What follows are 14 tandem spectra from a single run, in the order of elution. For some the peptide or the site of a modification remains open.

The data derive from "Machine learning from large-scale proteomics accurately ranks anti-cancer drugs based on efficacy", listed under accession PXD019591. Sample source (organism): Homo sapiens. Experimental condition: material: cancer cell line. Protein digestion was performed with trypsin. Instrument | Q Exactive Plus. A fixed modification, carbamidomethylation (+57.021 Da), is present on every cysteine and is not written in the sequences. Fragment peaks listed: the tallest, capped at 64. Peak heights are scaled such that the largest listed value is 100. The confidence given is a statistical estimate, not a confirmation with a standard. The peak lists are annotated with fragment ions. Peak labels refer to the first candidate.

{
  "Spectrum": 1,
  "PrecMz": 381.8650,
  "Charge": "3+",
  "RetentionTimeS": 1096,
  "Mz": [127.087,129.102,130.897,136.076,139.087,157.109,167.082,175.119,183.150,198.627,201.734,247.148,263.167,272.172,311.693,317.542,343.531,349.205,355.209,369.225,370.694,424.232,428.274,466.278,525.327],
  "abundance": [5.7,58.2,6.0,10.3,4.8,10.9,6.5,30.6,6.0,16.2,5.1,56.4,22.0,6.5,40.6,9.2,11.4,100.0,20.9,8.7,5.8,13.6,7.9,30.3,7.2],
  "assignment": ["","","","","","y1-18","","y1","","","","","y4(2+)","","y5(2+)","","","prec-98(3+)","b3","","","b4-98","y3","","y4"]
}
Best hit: RTPS[Phospho]PPPRR
Confidence: 75%
Also possible: RT[Phospho]PSPPPRR, probability 20%
Too few site-determining ions to place the modification firmly.
Observed mass: 1142.573 Da

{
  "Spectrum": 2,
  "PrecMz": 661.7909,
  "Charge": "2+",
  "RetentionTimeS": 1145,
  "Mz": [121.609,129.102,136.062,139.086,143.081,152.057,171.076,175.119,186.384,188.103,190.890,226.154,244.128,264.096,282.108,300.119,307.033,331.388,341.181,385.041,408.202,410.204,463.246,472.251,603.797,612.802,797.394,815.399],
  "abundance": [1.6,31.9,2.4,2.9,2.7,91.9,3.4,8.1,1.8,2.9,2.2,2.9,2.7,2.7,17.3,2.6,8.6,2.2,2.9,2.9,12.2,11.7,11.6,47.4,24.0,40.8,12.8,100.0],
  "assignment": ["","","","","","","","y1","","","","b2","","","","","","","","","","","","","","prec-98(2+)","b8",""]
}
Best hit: KPSGDSQPSS[Phospho]PR
Confidence: 35%
Also possible: KPSGDS[Phospho]QPSSPR, probability 30%; KPSGDSQPS[Phospho]SPR, probability 15%; KPS[Phospho]GDSQPSSPR, probability 10%
Too few site-determining ions to place the modification firmly.
Observed mass: 1321.567 Da

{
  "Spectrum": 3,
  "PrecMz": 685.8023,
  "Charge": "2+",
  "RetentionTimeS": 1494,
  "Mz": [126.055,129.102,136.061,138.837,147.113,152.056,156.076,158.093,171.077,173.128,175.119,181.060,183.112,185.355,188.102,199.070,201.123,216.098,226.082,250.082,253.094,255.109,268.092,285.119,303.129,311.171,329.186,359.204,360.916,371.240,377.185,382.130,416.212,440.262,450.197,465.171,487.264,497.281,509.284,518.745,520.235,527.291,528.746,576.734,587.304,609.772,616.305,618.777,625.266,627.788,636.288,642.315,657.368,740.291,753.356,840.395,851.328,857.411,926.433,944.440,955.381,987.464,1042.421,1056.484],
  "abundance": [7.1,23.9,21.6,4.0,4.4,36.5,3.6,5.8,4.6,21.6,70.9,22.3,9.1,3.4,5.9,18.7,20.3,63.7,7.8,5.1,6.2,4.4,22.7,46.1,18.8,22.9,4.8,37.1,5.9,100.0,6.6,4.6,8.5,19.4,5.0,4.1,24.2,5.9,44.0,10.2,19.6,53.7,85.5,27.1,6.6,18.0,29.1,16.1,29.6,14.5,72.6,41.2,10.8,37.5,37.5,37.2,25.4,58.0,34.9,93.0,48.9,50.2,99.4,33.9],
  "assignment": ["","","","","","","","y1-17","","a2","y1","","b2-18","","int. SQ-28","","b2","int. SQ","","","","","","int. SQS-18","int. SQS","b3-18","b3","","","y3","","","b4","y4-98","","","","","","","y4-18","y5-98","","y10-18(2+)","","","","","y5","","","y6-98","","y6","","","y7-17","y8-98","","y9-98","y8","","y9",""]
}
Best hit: LSQSSQDSS[Phospho]PVR
Confidence: 98%
Also possible: none found
Observed mass: 1369.590 Da

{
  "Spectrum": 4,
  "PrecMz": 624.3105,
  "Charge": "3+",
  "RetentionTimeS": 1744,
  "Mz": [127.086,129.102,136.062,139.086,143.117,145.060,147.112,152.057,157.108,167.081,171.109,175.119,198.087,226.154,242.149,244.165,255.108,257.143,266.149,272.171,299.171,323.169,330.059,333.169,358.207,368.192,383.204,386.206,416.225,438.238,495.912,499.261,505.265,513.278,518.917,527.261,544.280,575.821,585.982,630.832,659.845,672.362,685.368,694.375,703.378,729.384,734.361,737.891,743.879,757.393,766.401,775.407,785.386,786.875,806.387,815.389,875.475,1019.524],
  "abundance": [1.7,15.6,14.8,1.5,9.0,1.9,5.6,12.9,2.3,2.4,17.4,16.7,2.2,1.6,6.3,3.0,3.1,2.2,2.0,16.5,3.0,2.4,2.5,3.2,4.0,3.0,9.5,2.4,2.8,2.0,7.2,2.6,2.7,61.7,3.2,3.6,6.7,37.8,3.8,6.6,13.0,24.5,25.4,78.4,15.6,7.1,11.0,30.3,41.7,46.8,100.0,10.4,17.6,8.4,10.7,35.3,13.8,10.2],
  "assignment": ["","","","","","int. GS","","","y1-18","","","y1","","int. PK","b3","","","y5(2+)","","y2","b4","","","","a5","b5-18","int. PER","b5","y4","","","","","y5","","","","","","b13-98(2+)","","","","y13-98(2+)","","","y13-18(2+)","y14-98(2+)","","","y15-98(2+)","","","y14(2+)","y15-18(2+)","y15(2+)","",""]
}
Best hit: AGLGSPERPPKTS[Phospho]PGSPR
Confidence: 70%
Also possible: AGLGSPERPPKT[Phospho]SPGSPR, probability 15%
Too few site-determining ions to place the modification firmly.
Observed mass: 1869.910 Da

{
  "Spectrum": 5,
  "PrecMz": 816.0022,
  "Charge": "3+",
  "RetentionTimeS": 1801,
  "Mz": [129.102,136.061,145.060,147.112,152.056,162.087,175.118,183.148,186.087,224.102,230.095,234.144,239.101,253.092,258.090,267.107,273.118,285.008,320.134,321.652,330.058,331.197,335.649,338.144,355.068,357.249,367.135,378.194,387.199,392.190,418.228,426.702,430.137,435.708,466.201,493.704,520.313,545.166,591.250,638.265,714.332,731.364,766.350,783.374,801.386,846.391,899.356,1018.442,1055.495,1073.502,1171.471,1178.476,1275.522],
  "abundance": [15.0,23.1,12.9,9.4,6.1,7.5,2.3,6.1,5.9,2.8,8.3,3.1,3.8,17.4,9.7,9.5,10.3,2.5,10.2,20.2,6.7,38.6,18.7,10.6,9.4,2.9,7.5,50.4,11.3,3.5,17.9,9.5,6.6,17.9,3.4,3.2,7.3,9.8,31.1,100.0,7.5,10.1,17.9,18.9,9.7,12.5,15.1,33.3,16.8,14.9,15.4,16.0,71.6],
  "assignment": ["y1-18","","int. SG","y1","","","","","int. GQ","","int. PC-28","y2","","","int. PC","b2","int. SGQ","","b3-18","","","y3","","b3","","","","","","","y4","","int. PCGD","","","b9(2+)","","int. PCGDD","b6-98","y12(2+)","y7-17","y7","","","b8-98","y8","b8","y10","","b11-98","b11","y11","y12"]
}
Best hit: HEAPSS[Phospho]PISGQPCGDDQNASPSK
Confidence: 70%
Also possible: HEAPS[Phospho]SPISGQPCGDDQNASPSK, probability 25%
Too few site-determining ions to place the modification firmly.
Observed mass: 2444.985 Da

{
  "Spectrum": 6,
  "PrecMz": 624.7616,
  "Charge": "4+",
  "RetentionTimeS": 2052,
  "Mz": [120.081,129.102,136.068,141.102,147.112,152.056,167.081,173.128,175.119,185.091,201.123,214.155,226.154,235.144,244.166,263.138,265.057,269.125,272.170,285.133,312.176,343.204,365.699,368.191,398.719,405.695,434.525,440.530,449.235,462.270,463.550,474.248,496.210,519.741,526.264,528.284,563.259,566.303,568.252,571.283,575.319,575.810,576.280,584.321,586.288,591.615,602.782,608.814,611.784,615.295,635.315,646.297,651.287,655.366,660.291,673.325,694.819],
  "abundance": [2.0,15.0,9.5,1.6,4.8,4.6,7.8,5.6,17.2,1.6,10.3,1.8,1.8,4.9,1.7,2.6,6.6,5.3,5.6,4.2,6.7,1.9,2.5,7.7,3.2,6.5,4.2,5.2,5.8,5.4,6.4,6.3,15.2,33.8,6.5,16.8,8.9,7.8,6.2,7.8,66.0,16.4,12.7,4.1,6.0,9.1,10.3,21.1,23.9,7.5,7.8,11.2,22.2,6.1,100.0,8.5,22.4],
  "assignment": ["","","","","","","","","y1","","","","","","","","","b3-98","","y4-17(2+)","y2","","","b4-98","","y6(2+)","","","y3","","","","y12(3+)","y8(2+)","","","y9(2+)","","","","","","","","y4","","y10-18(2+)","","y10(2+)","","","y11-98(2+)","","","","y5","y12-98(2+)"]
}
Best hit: AQS[Phospho]VSLEGSAPS[Phospho]PSPMHSHHHR
Confidence: 70%
Also possible: AQSVS[Phospho]LEGSAPS[Phospho]PSPMHSHHHR, probability 15%; AQSVSLEGS[Phospho]APS[Phospho]PSPMHSHHHR, probability 15%
Too few site-determining ions to place the modification firmly.
Observed mass: 2495.017 Da

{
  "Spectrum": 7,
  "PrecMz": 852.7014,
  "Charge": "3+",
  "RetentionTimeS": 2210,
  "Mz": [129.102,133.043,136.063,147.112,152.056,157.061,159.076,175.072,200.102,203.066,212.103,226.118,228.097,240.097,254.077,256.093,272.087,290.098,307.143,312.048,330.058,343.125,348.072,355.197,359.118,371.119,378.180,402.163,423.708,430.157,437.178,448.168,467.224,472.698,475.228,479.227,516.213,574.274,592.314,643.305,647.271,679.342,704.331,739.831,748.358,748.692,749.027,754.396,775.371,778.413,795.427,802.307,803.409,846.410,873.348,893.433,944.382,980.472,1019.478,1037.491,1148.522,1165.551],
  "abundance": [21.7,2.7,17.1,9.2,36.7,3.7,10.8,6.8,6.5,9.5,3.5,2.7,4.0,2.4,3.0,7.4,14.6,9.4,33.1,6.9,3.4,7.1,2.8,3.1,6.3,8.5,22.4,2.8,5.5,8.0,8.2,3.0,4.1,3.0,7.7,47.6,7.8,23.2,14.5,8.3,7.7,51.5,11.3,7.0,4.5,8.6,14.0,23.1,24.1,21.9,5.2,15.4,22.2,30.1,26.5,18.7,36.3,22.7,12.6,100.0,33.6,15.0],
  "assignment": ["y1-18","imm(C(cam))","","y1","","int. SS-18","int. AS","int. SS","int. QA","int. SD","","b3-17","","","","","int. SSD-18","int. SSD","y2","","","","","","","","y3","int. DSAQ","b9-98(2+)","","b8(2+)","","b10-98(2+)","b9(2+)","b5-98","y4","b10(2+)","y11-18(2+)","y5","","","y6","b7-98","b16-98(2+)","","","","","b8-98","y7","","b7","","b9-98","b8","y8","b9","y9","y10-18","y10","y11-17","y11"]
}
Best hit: KGGS[Phospho]YTQAASSDSAQGSDVSLTACK
Confidence: 85%
Also possible: KGGSYT[Phospho]QAASSDSAQGSDVSLTACK, probability 15%
Too few site-determining ions to place the modification firmly.
Observed mass: 2555.082 Da

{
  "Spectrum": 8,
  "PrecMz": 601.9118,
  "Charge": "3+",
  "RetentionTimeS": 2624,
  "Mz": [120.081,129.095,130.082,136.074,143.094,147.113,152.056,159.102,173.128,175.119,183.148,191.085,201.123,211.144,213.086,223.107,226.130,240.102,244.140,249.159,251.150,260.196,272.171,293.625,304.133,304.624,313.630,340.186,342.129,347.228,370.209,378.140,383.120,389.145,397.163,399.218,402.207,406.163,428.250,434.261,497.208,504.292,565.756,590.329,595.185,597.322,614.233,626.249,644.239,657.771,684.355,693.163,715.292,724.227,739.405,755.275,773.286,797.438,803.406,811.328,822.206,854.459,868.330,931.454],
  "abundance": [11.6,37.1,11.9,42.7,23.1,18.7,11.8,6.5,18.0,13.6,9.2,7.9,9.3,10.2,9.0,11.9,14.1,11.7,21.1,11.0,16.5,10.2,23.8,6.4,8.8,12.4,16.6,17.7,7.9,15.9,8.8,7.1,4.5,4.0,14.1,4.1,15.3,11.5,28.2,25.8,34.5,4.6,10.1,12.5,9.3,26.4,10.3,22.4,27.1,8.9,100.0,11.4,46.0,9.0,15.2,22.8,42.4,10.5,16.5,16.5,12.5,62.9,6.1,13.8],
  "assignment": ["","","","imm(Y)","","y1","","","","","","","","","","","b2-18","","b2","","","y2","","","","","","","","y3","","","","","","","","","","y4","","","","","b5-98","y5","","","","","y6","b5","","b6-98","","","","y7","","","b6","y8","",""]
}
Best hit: RSS[Phospho]S[Phospho]DEQGLSYSSLK
Confidence: 45%
Also possible: RS[Phospho]S[Phospho]SDEQGLSYSSLK, probability 30%; RS[Phospho]SS[Phospho]DEQGLSYSSLK, probability 20%
Too few site-determining ions to place the modification firmly.
Observed mass: 1802.714 Da

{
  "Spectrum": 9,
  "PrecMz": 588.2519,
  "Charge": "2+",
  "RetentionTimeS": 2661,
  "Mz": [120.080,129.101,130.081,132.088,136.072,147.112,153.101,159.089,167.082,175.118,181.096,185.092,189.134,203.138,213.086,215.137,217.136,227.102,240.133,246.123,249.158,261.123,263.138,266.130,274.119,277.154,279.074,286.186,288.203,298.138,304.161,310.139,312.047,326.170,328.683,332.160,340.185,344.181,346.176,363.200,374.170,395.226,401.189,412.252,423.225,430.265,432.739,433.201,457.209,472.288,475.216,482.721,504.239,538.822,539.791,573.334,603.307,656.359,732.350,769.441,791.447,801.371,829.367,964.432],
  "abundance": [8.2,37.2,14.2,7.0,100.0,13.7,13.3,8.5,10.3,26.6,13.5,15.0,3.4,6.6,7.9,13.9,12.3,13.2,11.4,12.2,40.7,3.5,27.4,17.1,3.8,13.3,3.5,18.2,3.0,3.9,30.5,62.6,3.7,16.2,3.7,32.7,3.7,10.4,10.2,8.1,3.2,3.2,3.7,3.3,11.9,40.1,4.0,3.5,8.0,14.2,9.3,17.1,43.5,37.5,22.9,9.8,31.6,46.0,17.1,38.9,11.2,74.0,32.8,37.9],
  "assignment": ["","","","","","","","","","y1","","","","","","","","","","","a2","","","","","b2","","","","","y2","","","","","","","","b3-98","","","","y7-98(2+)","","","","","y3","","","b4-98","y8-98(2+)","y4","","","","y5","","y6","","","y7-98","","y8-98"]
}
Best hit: LYS[Phospho]EVAEER
Confidence: 99%
Also possible: none found
Observed mass: 1174.489 Da

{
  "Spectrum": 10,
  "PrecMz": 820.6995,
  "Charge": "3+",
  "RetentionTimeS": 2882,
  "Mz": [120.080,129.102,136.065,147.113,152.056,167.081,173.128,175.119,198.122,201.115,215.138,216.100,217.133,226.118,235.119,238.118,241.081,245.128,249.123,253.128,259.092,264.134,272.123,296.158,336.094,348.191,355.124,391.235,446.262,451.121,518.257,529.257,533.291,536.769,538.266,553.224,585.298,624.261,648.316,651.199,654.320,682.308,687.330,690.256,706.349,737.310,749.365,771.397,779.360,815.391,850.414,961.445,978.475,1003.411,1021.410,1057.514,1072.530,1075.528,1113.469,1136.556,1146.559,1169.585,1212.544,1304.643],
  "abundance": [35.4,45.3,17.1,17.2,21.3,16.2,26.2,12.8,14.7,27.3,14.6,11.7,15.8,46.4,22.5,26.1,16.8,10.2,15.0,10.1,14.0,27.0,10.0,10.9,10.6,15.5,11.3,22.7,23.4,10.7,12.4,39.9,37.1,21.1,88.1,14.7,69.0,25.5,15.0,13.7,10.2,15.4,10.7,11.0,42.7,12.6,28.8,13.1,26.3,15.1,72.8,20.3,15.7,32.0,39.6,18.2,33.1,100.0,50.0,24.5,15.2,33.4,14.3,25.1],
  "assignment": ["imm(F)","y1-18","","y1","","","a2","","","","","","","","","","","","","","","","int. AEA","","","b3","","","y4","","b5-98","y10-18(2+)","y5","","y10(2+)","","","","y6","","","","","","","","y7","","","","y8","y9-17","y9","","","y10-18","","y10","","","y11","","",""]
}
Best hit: SLFTS[Phospho]QPSGEAEAPQTTDSPTTK
Confidence: 50%
Also possible: SLFTSQPS[Phospho]GEAEAPQTTDSPTTK, probability 30%; SLFT[Phospho]SQPSGEAEAPQTTDSPTTK, probability 15%
Too few site-determining ions to place the modification firmly.
Observed mass: 2459.077 Da

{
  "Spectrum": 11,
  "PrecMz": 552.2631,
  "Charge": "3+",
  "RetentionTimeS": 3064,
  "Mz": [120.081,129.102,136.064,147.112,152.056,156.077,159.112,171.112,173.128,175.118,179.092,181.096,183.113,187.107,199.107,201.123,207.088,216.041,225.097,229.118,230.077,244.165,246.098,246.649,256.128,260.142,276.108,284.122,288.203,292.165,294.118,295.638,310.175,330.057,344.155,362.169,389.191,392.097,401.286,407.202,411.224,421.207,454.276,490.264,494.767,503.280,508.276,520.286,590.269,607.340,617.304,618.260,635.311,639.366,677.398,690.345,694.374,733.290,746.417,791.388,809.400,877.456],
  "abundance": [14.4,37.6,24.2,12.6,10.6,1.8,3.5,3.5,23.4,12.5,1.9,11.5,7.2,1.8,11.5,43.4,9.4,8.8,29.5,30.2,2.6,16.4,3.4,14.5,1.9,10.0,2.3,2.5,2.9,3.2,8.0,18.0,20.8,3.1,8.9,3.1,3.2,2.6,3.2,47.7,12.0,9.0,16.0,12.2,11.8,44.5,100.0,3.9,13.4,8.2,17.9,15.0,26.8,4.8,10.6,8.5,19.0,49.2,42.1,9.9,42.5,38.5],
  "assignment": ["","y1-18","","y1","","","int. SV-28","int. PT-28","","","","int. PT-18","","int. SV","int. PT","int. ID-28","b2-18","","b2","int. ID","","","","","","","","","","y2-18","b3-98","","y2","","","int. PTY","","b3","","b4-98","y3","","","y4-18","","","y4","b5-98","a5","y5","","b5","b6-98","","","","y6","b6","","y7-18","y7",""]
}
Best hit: HSS[Phospho]LIDIDSVPTYK
Confidence: 90%
Also possible: HS[Phospho]SLIDIDSVPTYK, probability 10%
Too few site-determining ions to place the modification firmly.
Observed mass: 1653.767 Da

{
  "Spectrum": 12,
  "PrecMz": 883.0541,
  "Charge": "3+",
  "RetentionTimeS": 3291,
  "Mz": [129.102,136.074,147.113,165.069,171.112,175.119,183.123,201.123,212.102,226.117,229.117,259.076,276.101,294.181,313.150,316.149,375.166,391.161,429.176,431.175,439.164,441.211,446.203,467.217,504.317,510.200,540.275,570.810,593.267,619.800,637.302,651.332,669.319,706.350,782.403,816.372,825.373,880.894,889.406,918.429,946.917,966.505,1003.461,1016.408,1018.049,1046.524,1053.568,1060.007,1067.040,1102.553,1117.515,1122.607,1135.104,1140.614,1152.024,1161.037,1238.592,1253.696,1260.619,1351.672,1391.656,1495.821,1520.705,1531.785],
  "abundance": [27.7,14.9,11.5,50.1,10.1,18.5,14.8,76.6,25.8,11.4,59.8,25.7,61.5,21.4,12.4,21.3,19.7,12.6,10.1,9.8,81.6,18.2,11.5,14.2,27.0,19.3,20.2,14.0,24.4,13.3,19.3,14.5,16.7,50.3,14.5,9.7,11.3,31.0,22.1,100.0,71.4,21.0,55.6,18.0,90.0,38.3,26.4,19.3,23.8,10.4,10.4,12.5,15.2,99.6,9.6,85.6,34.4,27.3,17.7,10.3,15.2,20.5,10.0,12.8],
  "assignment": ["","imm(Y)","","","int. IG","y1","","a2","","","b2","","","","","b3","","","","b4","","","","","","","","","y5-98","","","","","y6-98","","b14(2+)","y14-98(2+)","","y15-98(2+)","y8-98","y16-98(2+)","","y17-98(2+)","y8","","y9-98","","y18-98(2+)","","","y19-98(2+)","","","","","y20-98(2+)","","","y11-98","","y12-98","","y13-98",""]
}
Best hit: VESDLLDQEEMVDKPDIGS[Phospho]YER
Confidence: 99%
Also possible: none found
Observed mass: 2646.140 Da

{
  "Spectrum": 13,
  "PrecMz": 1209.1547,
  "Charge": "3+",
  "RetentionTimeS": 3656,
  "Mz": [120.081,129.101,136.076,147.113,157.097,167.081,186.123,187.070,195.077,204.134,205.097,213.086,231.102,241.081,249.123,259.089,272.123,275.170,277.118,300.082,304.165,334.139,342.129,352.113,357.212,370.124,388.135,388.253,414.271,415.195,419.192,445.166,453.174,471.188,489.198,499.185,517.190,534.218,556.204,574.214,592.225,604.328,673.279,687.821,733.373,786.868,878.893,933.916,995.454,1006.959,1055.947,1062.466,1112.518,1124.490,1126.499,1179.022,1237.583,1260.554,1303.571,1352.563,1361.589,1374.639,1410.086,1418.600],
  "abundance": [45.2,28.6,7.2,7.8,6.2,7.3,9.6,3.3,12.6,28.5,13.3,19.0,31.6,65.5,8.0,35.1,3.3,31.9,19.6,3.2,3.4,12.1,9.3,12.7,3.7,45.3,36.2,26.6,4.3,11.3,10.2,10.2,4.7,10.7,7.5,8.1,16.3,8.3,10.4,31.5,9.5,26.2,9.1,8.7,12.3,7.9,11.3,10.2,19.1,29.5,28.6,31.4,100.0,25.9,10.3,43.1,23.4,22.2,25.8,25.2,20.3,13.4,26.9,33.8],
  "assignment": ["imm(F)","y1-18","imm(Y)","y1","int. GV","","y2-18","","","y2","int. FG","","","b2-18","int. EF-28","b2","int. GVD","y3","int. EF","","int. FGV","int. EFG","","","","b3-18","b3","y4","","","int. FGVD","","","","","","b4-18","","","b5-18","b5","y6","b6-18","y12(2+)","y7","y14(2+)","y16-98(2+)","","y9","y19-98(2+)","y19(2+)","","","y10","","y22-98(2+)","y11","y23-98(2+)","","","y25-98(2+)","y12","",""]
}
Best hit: EEEFGVDDSYSEQGAQDS[Phospho]PTHLEMMESELAGK
Confidence: 99%
Also possible: none found
Observed mass: 3624.442 Da

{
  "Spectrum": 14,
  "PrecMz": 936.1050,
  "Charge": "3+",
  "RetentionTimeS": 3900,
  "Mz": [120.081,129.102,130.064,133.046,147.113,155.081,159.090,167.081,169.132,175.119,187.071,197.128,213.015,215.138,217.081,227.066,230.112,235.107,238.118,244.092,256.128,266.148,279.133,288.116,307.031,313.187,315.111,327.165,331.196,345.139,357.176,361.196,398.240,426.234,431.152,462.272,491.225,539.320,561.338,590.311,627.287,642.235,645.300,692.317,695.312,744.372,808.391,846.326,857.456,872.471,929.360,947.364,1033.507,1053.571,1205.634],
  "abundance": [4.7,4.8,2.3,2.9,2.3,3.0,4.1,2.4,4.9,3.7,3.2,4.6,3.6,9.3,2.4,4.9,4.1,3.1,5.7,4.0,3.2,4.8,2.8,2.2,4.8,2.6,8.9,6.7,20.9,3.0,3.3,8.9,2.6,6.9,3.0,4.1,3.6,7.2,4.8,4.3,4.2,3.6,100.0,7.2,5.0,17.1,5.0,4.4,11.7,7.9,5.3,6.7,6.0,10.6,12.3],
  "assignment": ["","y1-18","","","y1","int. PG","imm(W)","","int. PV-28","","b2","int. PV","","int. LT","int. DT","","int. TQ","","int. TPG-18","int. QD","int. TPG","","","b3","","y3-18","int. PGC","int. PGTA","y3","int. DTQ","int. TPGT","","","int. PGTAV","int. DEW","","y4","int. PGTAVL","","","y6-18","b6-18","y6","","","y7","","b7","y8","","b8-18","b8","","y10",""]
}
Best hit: ADTQDEWTPGTAVLTS[Phospho]PVLVPGCPSK
Confidence: 70%
Also possible: ADTQDEWTPGTAVLT[Phospho]SPVLVPGCPSK, probability 15%
Too few site-determining ions to place the modification firmly.
Observed mass: 2805.293 Da